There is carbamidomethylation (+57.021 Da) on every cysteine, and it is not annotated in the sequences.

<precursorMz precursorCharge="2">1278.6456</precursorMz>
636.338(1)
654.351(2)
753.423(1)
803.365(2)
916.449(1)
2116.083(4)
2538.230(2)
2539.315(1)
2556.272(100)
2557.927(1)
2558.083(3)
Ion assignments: y7 (803.365), y8 (916.449), b7 (654.351), b8 (753.423), b7-H2O (636.338), precursor (2556.272)
Proposed peptides:
#1 VPVTADAVCQTQLGTVINNADDVR | 0.60
#2 none of these | 0.40

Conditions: The sample was taken from Caulobacter vibrioides NA1000. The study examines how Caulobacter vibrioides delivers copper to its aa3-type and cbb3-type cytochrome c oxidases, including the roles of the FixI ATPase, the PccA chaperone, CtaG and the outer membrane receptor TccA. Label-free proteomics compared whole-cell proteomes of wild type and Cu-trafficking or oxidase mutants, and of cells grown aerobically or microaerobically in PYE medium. The digest was prepared with trypsin. Tandem mass spectra were obtained on timsTOF Pro.